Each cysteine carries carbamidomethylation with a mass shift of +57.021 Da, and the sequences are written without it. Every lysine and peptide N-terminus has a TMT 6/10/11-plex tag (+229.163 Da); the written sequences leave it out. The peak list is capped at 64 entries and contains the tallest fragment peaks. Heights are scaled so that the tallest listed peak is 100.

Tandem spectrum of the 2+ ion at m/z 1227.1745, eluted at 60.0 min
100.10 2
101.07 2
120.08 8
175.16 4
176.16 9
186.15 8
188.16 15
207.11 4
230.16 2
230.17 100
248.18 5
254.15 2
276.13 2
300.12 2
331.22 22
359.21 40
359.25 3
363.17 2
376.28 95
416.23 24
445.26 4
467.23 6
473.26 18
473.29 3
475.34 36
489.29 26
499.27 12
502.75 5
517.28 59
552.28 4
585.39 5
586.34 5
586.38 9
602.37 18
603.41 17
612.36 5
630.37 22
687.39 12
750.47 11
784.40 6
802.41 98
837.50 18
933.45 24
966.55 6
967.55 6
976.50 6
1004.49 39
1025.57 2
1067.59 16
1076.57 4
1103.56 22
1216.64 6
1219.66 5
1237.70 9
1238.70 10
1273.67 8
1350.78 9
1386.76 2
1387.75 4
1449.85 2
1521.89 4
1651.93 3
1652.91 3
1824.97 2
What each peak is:
376.28 → y1 +K
475.34 → y2 +V
603.41 → y3 +Q
750.47 → y4 +F
837.50 → y5 +S
966.55 → y6 +E
1067.59 → y7 +T
1237.70 → y9 +GI
1350.78 → y10 +L
1449.85 → y11 +V
1651.93 → y13 +MA
359.21 → b1 +E
416.23 → b2 +G
517.28 → b3 +T
630.37 → b4 +I
687.39 → b5 +G
802.41 → b6 +D
933.45 → b7 +M
1004.49 → b8 +A
1103.56 → b9 +V
1216.64 → b10 +L
1273.67 → b11 +G
1386.76 → b12 +I
359.25 → y1-NH3
585.39 → y3-H2O
586.38 → y3-NH3
499.27 → b3-H2O
612.36 → b4-H2O
784.40 → b6-H2O
331.22 → a1
489.29 → a3
602.37 → a4
976.50 → a8
276.13 → int FQ
363.17 → int SFQ
101.07 → immonium Q
120.08 → immonium F
230.17 → intact tag
967.55 → y6 iso1
1238.70 → y9 iso1
Sequences that fit:
- EGTIGDMAVLGITESFQVK, 0.99
Mods: only the fixed ones
Error: +2.3 ppm
Precursor neutral mass: 2452.334 Da

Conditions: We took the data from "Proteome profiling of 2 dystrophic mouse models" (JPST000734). Derived from Mus musculus. Experimental condition: strain: C57BL/6 background; material: tibialis anterior muscle; health: mixed: healthy and Duchenne muscular dystrophy models; time: 16 weeks of age; multiplexed genotypes: wild type, mdx, mdx52 (3 mice each); fraction: IEF fraction 23. Cleavage enzyme: trypsin. Instrument: Q Exactive, HCD.